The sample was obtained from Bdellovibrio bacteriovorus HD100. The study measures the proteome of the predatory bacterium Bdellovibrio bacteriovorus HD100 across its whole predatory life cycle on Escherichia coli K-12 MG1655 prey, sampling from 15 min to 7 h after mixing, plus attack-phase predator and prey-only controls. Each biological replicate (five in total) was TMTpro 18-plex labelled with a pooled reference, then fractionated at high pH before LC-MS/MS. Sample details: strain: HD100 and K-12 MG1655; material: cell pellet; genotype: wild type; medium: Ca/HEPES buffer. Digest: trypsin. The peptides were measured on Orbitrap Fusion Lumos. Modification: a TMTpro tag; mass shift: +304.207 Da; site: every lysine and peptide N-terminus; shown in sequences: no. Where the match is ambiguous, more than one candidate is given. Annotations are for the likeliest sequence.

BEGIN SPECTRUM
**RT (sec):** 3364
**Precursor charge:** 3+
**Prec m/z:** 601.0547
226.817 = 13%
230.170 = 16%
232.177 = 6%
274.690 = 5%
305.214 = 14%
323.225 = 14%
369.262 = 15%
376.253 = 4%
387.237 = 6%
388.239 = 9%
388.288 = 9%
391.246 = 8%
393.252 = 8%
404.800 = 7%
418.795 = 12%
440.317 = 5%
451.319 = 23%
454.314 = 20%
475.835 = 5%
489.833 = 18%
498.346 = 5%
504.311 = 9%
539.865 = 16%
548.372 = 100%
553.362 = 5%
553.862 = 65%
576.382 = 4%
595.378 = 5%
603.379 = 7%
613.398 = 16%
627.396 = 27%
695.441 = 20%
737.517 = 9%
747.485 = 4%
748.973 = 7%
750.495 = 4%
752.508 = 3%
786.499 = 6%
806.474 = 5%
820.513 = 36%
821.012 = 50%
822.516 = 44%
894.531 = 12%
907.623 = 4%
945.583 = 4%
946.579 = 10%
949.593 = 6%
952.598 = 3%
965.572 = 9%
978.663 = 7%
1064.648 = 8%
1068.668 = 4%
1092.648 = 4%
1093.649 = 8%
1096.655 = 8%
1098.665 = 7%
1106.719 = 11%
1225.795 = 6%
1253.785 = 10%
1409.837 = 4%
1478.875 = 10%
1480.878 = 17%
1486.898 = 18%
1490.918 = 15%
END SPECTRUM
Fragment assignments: 274.690 y2²⁺; 305.214 tag ion; 369.262 b1²⁺; 418.795 b2²⁺; 451.319 y1; 454.314 b3²⁺; 489.833 b4²⁺; 548.372 y2; 553.862 b5²⁺; 595.378 parent-NH3³⁺; 627.396 b6²⁺; 695.441 y3; 737.517 b1; 806.474 y4-NH3; 894.531 y5; 907.623 b3; 965.572 y6; 978.663 b4; 1064.648 y7; 1106.719 b5; 1225.795 a6; 1253.785 b6
Candidate peptides:
1) KVAAQFPK (prob. 0.99)
Modifications: only the fixed ones; Formula: C66[13C]21H144N14[15N]6O19; Calculated mass: 1800.1443 Da; Intensity explained: 48%; Backbone bonds with an ion: 7 of 7; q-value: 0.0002